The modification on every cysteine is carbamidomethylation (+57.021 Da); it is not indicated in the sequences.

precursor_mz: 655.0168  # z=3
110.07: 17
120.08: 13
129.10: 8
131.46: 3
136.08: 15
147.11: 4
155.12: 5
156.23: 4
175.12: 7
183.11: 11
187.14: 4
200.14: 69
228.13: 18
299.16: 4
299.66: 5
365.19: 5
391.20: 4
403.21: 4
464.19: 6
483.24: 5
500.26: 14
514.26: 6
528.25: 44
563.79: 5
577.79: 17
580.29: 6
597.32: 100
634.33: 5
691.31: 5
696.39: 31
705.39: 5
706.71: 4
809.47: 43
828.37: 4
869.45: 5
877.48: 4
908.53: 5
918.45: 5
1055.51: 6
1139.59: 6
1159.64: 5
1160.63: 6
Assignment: NIYYHINHVLVPPPMR - 0.99
Modifications: none; Theoretical neutral mass: 1962.0298 Da; Error: -0.6 ppm; Matched intensity: 83%; Cleavages seen: 13 of 15; Source protein: Hydrogenase expression/formation protein HypD (hypD, B9L934); Location: 170-185; Measured neutral mass: 1962.029 Da; Residues the ladder does not order: N1-I2, P14-M15
Ion assignments: 110.07: immonium H, 136.08: immonium Y, 175.12: y1+, 200.14: a2+, 228.13: b2+, 299.16: y5++, 365.19: internal HIN, 391.20: b3+, 403.21: y3+, 464.19: internal YYH, 483.24: y4-NH3+, 500.26: y4+, 528.25: b8++, 577.79: b9++, 580.29: y5-NH3+, 597.32: y5+, 634.33: b10++, 691.31: b5+, 696.39: y6+, 705.39: y12++, 809.47: y7+, 908.53: y8+, 918.45: b7+, 1055.51: b8+, 1159.64: y10+, 1160.63: y10+ isotope

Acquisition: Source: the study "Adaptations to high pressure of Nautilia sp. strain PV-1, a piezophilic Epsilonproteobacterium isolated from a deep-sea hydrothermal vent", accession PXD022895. The biological source of the sample is Nautilia sp. PV-1. Recorded for this sample: strain: PV-1; material: cells; genome: NZ_CP026530. The proteins had been digested by trypsin. Instrument for these spectra: Q Exactive HF.